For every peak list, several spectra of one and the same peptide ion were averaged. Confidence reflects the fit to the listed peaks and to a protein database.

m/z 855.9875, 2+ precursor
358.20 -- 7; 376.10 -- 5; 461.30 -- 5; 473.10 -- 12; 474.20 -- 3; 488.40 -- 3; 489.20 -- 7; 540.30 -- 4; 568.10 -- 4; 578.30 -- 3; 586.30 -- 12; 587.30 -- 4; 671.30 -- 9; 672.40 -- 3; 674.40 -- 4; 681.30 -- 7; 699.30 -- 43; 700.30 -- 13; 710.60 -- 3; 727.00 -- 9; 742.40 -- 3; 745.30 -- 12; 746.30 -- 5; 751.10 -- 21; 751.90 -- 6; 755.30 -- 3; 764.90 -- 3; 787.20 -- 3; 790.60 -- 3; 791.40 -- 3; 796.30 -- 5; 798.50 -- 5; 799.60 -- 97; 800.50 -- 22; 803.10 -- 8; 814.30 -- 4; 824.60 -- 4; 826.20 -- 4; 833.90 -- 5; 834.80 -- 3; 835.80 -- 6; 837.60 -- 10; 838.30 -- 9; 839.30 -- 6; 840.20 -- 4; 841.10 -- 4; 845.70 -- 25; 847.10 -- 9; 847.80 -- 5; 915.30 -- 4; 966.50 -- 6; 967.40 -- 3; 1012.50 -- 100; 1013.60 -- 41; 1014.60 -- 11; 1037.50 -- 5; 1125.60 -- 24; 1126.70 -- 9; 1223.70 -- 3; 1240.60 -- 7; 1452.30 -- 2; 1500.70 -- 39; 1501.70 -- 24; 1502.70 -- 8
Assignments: 587.30 y5, 674.40 y6, 745.30 y7, 1012.50 y10, 1125.60 y11, 1240.60 y12, 1500.70 y14, 751.10 y14++, 799.60 y15++, 586.30 b5, 699.30 b6, 796.30 b7, 966.50 b9, 1037.50 b10, 568.10 b5-H2O, 681.30 b6-H2O, 671.30 a6, 847.10 precursor-H2O++, 700.30 b6 isotope, 746.30 y7 isotope, 967.40 b9 isotope, 1013.60 y10 isotope, 1126.70 y11 isotope, 1501.70 y14 isotope
Best hit: LPPYDIPGIASVVELK
Assignment confidence: 0.99
Elemental formula: C81H131N17O23 | Matched intensity: 68% | Cleavages seen: 9 of 15 | Order not shown by the fragments: P3-Y4, G8-I9, V12-K16

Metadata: Species of origin: Rattus norvegicus. Method used for fragmentation: CID. Fragment masses are of low resolution, good to about 0.5 m/z.